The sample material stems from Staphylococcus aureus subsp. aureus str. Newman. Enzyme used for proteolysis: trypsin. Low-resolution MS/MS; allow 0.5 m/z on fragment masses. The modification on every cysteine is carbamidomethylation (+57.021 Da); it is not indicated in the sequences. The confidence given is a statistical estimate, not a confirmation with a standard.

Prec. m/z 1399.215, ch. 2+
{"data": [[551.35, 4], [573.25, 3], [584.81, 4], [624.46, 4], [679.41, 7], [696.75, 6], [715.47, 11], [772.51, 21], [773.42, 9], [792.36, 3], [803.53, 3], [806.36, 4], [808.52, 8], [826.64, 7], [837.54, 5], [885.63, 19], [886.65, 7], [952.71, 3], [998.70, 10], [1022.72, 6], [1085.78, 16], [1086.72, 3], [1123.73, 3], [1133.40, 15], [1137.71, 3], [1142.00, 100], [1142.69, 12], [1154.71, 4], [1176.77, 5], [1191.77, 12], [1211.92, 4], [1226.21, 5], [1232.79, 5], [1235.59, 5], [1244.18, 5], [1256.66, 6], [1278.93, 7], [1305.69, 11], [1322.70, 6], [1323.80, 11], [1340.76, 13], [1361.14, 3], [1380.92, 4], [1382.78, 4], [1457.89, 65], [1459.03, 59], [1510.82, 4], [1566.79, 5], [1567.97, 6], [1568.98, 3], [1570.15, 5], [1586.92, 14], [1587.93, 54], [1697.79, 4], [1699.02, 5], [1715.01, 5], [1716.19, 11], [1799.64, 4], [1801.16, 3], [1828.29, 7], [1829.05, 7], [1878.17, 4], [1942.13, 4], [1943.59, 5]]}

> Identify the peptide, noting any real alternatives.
{"EISSVPENNLQEPQFSLLGPALEASK": "secure"}

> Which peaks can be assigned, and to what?
715.47: y7; 772.51: y8; 885.63: y9; 998.70: y10; 1085.78: y11; 1232.79: y12; 1457.89: y14; 1586.92: y15; 1715.01: y16; 1942.13: y18; 1142.00: y21 2+; 1340.76: b12; 1322.70: b12-H2O; 1323.80: b12-NH3; 773.42: y8 isotope; 886.65: y9 isotope; 1086.72: y11 isotope; 1459.03: y14 isotope